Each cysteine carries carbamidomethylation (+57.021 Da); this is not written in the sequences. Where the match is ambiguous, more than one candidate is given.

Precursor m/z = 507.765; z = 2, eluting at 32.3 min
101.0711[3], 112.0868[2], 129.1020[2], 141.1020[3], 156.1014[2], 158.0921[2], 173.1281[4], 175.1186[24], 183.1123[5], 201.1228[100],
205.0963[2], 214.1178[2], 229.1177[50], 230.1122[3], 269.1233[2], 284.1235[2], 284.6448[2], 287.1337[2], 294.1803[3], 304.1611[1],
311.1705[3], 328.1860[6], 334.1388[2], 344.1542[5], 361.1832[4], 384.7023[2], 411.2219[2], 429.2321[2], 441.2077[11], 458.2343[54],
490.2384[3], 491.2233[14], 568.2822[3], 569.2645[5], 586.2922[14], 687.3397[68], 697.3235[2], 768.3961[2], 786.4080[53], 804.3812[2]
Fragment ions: 175.1186 = y1+ | 304.1611 = y2+ | 361.1832 = y3+ | 458.2343 = y4+ | 586.2922 = y5+ | 687.3397 = y6+ | 786.4080 = y7+ | 229.1177 = b2+ | 328.1860 = b3+ | 429.2321 = b4+ | 158.0921 = y1-NH3+ | 287.1337 = y2-NH3+ | 344.1542 = y3-NH3+ | 441.2077 = y4-NH3+ | 568.2822 = y5-H2O+ | 569.2645 = y5-NH3+ | 284.6448 = y5-H2O++ | 768.3961 = y7-H2O+ | 384.7023 = y7-H2O++ | 411.2219 = b4-H2O+ | 201.1228 = a2+ | 230.1122 = int(TQ) | 284.1235 = int(PGE) | 101.0711 = imm. Q | 112.0868 = imm. R-NH3
Top hit: DIVTQPGER 0.99
Modifications: none; Share of listed intensity explained: 89%; Cleavages seen: 7 of 8; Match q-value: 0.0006; Protein: Sortilin-related receptor (SORL1, A0A2B4RNG0); Taxon: Stylophora pistillata

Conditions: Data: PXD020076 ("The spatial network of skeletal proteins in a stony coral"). Species of origin: Stylophora pistillata. Sample details: material: skeleton (cleaned skeletal powder); treatment: BS3 cross-linking; extract: EDTA-insoluble skeletal organic matrix. For digestion, trypsin was used. Measured on Q Exactive HF.